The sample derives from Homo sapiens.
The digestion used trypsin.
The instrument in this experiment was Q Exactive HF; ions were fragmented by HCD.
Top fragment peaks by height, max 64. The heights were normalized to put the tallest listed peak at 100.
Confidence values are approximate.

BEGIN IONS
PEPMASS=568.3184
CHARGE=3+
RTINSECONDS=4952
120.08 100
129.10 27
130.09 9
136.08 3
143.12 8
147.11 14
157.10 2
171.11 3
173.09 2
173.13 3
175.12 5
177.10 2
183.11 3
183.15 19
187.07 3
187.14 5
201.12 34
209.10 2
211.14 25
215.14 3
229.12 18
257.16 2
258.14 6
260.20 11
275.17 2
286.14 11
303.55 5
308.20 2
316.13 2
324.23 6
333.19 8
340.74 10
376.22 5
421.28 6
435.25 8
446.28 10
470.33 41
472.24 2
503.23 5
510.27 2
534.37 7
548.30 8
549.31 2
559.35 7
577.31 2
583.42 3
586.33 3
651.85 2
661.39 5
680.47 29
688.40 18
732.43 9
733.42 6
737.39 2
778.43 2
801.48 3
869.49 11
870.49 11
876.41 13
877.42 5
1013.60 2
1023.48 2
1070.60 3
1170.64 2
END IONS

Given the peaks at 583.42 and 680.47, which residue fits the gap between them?
The spacing of 97.05 matches proline (P), whose residue mass is 97.05.

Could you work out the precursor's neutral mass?
1701.933 Da, the result of (m/z minus 1.00728) times 3.

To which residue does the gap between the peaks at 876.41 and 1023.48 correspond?
The peaks are 147.07 apart, matching phenylalanine (F) with residue mass 147.07.

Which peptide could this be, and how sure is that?
  FN(deam)DKLAEGFPLPLLK (strong, 95%)

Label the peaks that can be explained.
120.08  immonium F
470.33  y4
680.47  y6
129.10  y1-H2O
211.14  internal-PL
183.15  internal-PL-CO
147.11  y1
876.41  b8
260.20  y2
340.74  y6++
130.09  y1-NH3
534.37  internal-PLPLL
324.23  internal-LPL
421.28  internal-PLPL
187.14  y3++
187.07  internal-EG
583.42  y5
1023.48  b9
308.20  internal-PLP
1013.60  y9

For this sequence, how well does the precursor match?
We calculate m/z 568.3187, so the error is -0.5 ppm.

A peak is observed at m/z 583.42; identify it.
Identity of m/z 583.42: y5 - the last 5 residues (LPLLK), charge 1+.

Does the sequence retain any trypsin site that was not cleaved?
1 left uncut: after K4.

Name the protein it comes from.
Lipopolysaccharide-binding protein (LBP, P18428), residues 440 to 454.